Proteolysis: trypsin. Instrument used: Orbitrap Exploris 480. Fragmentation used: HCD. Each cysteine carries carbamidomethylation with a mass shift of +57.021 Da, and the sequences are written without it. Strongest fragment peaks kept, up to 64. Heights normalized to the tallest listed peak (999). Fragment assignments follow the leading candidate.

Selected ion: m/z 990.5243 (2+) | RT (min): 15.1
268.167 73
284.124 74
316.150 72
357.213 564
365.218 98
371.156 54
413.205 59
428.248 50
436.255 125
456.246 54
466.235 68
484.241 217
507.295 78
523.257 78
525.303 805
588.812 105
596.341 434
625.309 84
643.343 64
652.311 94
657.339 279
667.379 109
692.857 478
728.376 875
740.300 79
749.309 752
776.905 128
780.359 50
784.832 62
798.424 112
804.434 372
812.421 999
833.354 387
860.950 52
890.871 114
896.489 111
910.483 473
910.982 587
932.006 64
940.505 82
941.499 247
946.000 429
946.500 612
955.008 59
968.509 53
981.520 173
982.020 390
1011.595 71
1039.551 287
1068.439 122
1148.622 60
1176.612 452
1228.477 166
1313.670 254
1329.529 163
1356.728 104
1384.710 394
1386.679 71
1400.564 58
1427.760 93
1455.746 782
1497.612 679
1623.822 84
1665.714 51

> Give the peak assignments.
y4 (357.213) | y5 (428.248) | y6 (525.303) | y7 (596.341) | y8 (667.379) | y9 (804.434) | y10 (941.499) | b6 (625.309) | b10 (1039.551) | b11 (1176.612) | b11 2+ (588.812) | b12 (1313.670) | b12 2+ (657.339) | b13 (1384.710) | b13 2+ (692.857) | b14 (1455.746) | b14 2+ (728.376) | b15 2+ (776.905) | b16 (1623.822) | b16 2+ (812.421) | b17 2+ (860.950) | b18 2+ (910.483) | b19 2+ (946.000) | a11 (1148.622) | a14 (1427.760) | p-H2O 2+ (981.520) | p-NH3 2+ (982.020) | internal APV (268.167) | internal GPE (284.124) | internal PAPV (365.218) | internal PAPVA (436.255) | b18 2+ isotope (910.982) | b19 2+ isotope (946.500)

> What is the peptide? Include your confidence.
RGQGPETTIVHHAAPAPVAA
ID confidence: almost certain